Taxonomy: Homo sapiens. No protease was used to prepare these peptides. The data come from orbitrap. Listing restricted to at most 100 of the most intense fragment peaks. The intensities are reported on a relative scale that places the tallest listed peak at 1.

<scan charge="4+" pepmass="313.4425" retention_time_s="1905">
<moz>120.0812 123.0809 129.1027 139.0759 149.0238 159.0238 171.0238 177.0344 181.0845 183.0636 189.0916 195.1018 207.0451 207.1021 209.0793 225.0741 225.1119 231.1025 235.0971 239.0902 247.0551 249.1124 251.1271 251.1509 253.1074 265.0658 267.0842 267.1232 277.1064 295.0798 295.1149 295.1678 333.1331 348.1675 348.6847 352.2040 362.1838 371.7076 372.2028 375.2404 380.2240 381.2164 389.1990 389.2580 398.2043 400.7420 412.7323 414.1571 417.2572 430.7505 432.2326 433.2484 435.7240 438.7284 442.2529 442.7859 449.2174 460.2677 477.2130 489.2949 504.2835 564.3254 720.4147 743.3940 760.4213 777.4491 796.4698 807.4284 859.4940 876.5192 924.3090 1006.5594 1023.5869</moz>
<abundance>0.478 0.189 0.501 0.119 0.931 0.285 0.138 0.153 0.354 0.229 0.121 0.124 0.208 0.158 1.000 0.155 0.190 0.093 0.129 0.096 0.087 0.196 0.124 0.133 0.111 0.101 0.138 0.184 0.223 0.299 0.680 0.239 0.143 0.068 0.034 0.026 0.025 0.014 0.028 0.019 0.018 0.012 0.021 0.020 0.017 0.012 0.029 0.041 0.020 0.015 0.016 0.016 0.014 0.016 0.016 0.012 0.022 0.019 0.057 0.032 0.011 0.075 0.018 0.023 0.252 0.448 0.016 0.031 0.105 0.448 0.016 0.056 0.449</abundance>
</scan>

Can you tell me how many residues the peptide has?
Its length is 10 residues.

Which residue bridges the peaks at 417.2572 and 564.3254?
With a residue mass of 147.0684, phenylalanine (F) matches the gap of 147.0682.

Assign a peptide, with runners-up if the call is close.
  KVFVGRFKNR - 0.99

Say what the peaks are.
- immonium F, 120.08
- y5-17(2+), 352.20
- b3, 375.24
- y3, 417.26
- int FVGR, 460.27
- int GRFK, 489.29
- y4, 564.33
- y6-17, 760.42
- y6, 777.45
- y7-17, 859.49
- y7, 876.52
- y8-17, 1006.56
- y8, 1023.59

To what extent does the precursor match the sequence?
Theoretical m/z = 313.4425, thus error = +0.1 ppm.

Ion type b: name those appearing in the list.
b3.